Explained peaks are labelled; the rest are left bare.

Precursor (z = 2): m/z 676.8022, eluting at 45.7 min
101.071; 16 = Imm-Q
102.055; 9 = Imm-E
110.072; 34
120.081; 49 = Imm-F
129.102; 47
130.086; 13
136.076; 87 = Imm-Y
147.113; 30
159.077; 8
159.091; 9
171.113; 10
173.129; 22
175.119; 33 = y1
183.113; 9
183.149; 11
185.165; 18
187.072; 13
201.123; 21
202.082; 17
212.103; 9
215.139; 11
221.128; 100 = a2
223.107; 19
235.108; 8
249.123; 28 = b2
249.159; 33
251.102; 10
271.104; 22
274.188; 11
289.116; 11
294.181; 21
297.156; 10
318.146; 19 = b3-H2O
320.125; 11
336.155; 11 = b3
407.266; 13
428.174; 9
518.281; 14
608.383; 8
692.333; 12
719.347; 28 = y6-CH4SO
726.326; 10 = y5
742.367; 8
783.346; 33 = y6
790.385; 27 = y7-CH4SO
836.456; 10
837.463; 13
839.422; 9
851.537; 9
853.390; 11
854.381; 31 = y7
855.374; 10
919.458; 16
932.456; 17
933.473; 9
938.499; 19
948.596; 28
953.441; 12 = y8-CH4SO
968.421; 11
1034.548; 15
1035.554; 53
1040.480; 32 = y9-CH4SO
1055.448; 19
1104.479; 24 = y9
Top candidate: TFSYAGFEM(ox)QR
Match probability: 99%
Modifications: oxidation on M9 | Formula: C60H85N15O19S | Precursor mass error: +2.3 ppm | Intensity explained: 42% | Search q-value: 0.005 | Order taken from the database: T1-F2, F7-Q10

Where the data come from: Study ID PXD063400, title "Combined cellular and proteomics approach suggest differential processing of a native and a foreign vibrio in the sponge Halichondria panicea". Sample conditions: organism: Halichondria panicea; material: dissociated sponge cells. The peptides result from digestion with trypsin. The fragmentation method was HCD, and the measurements were made on Q Exactive Plus.